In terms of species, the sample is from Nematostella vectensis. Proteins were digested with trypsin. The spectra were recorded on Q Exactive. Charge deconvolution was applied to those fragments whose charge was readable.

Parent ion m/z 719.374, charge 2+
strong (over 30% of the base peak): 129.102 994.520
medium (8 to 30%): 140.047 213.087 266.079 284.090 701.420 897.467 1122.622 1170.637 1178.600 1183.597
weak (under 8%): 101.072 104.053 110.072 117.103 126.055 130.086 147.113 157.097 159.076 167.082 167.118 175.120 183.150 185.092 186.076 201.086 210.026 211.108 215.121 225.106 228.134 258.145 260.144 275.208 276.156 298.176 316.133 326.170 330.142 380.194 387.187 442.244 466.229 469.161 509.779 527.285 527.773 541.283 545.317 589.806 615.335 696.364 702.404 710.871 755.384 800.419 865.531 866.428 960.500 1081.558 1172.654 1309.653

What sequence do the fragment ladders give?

For precursor m/z 719.374 and charge 2+: neutral mass 1436.733 Da.

In the y series, reading runs from the C-terminus and begins at water plus a proton (19.018):
y1 147.113: +128.095 = K
y2 276.156: +129.043 = E
y? 615.335: +339.179 = an unread stretch
y? 800.419: +185.084 = a gap that fits A + N, or G + Q (order open)
y? 897.467: +97.048 = P
y? 994.520: +97.053 = P
y? 1081.558: +87.038 = S
y? 1178.600: +97.042 = P
y? 1309.653: +131.053 = M
Last y -> MH+ (whole peptide): 128.09 = K

The b series is read from the N-terminus and starts from a proton (1.007):
b2 260.144: +259.137 = a gap that fits K + M (order open)
b? 541.283: +281.139 = an unread stretch

So far the sequence reads KMPSPP<185.084><339.179>EK, with masses in place of the unread parts.

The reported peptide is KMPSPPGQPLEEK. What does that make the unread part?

- GQ: calculated 185.080, observed 185.084
- PLE: calculated 339.179, observed 339.179
Total: 1436.733 Da calculated, 1436.733 Da from the precursor.

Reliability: secure
What each peak is:
m/z 147.11: y1
m/z 276.16: y2
m/z 615.34: y5
m/z 800.42: y7
m/z 897.47: y8
m/z 994.52: y9
m/z 1081.56: y10
m/z 1178.60: y11
m/z 589.81: y11^2
m/z 1309.65: y12
m/z 260.14: b2
m/z 541.28: b5
m/z 129.10: y1-H2O
m/z 130.09: y1-NH3
m/z 258.15: y2-H2O
m/z 387.19: y3-H2O
m/z 710.87: p-NH3^2
m/z 157.10: internal PS-CO
m/z 167.08: internal PS-H2O
m/z 185.09: internal PS
m/z 316.13: internal MPS
m/z 380.19: internal PPGQ
m/z 101.07: Imm-Q
m/z 104.05: Imm-M